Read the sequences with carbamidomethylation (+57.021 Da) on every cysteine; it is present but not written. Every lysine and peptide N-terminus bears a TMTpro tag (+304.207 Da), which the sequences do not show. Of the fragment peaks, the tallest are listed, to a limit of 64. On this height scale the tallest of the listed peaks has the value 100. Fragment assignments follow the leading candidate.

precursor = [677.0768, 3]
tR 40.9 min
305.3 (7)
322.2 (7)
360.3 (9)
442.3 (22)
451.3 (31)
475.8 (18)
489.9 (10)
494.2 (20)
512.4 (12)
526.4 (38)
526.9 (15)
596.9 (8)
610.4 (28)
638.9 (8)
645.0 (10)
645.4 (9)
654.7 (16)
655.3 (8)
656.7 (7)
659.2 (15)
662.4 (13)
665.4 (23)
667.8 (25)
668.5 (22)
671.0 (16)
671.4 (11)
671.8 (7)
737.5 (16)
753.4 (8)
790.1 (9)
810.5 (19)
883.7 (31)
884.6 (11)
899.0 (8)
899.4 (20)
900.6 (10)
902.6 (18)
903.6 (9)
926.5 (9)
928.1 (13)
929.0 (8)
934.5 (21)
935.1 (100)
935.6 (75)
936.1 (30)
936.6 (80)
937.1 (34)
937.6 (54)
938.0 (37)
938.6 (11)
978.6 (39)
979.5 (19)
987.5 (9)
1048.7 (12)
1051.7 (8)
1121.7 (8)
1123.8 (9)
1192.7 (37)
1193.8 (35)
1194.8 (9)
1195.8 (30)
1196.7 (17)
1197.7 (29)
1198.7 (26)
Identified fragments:
y1+ +K	451.3
y4+ +SSQ	753.4
y5+ +G	810.5
y7+ +PA	978.6
y7++	489.9
b1+ +K	737.5
b3++ +VN	475.8
b4+ +T	1051.7
b4++	526.4
b6++ +PA	610.4
b7++ +G	638.9
b10++ +SSQ	790.1
prec-H2O+++	671.4
y7+ iso1	979.5
Best match: KVNTPAGSSQK (prob. 99%)
Elemental formula: C70[13C]21H156N18[15N]6O26; Calculated monoisotopic mass: 2028.2149 Da; Mass error: -3.1 ppm; Backbone bonds with an ion: 6 of 10; Protein: Vacuolar protein sorting-associated protein 72 homolog (VPS72, Q15906); Neutral mass: 2028.209 Da; Residues whose order the peaks leave open: V2-N3, P5-A6, S8-Q10

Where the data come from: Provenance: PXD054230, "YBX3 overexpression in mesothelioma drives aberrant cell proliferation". This sample is of Homo sapiens origin. Conditions of this sample: material: cultured cells; mixed conditions: mesothelioma patient-derived cell lines 7T, 8T, 13T and healthy primary control cells. Protease: trypsin. The mass spectrometer used was Orbitrap Fusion Lumos, with CID as the fragmentation method. Fragment tolerance: 0.5 m/z.